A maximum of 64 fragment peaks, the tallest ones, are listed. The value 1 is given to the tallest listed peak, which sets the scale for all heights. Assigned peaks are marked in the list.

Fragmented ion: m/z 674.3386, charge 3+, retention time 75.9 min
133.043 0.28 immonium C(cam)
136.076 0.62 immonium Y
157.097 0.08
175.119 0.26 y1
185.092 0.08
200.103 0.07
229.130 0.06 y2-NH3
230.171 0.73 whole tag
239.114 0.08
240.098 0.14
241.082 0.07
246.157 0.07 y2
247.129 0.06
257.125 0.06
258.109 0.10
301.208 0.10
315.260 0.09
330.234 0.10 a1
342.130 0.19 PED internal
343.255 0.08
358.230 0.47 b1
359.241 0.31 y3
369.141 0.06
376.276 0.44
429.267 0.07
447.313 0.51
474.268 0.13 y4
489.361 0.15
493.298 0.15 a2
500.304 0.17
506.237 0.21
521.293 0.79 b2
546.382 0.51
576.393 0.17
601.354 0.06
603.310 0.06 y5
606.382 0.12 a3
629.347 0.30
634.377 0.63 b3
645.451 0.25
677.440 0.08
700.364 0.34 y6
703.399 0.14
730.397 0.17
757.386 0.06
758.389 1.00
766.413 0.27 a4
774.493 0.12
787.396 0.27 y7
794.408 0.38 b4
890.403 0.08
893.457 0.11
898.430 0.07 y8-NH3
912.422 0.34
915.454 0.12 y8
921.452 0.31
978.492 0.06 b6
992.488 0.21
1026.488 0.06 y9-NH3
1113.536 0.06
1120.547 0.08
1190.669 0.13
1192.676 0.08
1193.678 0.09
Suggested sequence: [TMT6plex]-QYLC[Carbamidomethyl]PSQQSPEDLAR, probability 99%
Matched intensity: 48% | Bond coverage: 13 of 14 | Protein match: Glycine receptor subunit beta (Glrb, P48168) | Taxon: Mus musculus | Measured neutral mass: 2019.994 Da | Order not fixed by the main ion series: P5-S6

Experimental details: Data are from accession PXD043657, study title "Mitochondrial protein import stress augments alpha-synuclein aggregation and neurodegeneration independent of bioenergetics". The specimen is from Mus musculus. Mouse model of Parkinson disease expressing A53T alpha-synuclein was compared with the same model carrying a mild mitochondrial protein import clogger (Ant1 mutant). Detergent-insoluble fractions of spinal cord were analysed by TMT proteomics to find co-aggregating mitochondrial proteins. The sample: material: spinal cord, Triton X-100 insoluble fraction; extract: 0.5% Triton X-100 insoluble fraction. Digestion of the proteins employed trypsin. Instrument for these spectra: Orbitrap Fusion Lumos.